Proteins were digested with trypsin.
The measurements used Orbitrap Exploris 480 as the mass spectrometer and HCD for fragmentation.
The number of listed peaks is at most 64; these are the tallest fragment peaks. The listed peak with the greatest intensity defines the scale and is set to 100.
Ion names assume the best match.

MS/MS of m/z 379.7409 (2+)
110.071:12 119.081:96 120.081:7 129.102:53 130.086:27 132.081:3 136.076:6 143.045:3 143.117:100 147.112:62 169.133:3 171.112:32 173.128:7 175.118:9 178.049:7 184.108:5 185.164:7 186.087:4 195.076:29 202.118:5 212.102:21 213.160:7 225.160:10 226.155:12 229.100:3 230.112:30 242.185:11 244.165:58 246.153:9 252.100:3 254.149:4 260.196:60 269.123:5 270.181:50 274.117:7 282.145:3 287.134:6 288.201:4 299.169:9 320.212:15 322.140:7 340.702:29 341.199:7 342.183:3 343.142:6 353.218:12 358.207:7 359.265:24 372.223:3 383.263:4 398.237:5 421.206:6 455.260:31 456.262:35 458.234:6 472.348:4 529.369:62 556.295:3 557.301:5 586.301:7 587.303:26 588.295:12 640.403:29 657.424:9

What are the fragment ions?
147.112 is y(1), 260.196 is y(2), 359.265 is y(3), 472.348 is y(4), 529.369 is y(5), 657.424 is y(6), 230.112 is b(2), 287.134 is b(3), 129.102 is y(1)-H2O, 130.086 is y(1)-NH3, 242.185 is y(2)-H2O, 640.403 is y(6)-NH3, 212.102 is b(2)-H2O, 269.123 is b(3)-H2O, 202.118 is a(2), 270.181 is internal GIV, 299.169 is internal QGI, 383.263 is internal GIVL, 398.237 is internal QGIV

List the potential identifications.
TQGIVLK, 0.99

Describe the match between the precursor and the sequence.
The expected m/z is 379.7422, making the error -3.3 ppm.

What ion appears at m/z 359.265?
m/z 359.265: y(3), the last 3 residues (VLK), charge 1+.

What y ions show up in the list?
y1, y2, y3, y4, y5 and y6.

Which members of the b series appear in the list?
b2 and b3.